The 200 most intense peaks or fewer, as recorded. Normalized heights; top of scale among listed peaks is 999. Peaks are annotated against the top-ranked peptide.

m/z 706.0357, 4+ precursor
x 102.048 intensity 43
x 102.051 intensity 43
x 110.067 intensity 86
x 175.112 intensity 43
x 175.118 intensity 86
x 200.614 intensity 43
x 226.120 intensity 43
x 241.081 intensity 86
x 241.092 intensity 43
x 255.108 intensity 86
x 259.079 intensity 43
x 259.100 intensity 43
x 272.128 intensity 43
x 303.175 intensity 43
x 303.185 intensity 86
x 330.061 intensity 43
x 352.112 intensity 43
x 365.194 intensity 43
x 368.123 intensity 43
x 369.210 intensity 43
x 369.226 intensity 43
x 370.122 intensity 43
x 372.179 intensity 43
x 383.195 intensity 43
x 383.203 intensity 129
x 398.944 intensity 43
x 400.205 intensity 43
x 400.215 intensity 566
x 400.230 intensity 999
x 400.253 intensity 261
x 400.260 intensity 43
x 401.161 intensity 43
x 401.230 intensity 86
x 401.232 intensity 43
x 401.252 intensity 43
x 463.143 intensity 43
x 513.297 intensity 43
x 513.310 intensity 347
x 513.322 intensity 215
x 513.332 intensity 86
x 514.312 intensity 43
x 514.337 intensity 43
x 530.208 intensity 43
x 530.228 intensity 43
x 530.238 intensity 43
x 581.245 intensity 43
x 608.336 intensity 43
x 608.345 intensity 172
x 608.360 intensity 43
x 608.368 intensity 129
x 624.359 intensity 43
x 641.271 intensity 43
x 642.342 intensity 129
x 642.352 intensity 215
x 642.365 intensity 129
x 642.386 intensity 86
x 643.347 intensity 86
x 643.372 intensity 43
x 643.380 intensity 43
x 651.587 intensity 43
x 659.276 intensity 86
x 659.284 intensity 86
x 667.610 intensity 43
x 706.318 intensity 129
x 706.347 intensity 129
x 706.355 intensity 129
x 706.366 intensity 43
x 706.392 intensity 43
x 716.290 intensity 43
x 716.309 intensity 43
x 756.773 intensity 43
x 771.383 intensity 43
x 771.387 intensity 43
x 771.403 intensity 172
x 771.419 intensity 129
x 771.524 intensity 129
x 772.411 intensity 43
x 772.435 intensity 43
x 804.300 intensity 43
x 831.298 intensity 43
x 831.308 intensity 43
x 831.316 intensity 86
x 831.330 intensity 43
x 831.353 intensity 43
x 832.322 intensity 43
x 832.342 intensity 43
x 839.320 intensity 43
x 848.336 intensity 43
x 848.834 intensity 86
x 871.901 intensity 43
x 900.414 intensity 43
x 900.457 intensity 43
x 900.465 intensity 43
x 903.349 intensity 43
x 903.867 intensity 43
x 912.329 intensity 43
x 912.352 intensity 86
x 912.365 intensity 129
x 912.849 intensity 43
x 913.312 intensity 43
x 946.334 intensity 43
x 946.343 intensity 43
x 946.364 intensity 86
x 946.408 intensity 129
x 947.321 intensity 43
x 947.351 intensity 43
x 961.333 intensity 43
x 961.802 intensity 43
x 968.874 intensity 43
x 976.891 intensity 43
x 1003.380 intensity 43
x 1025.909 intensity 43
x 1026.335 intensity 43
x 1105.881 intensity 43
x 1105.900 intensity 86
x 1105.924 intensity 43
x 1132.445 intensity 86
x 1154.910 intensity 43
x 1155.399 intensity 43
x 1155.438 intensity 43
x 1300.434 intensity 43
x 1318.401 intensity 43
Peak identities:
400.230	y4
513.310	y5
642.352	y6
771.403	y7
383.203	y4-17
175.118	y1
255.108	b2-17
659.276	b5
1105.900	b21-98^2
226.120	internal-PGA
303.175	y3
514.312	y5+i
530.228	b4
716.290	b6
756.773	b14^2
772.411	y7+i
831.308	b7
900.457	y8
912.329	b18-98^2
946.334	b8
961.333	b18^2
1154.910	b21^2
1300.434	b12-18
Putative peptide: RDEEEGDDGEEGHGGS(ph)GQEEELPGAR, probability 99%
Modifications: phosphorylation on S16
Molecular formula: C106H162N35O54P
Monoisotopic mass: 2820.0744 Da
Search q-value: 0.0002
Protein: BZIP domain-containing protein (CHLRE_12g557300v5, A0A2K3D5Q1)
Neutral mass: 2820.114 Da
Order not shown by the fragments: R1-E4, G9-G14, G15-Q18, G24-A25

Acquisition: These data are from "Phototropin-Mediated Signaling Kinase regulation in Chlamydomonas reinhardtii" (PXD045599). Sample source (organism): Chlamydomonas reinhardtii. Digest: trypsin. Instrument: TripleTOF 5600.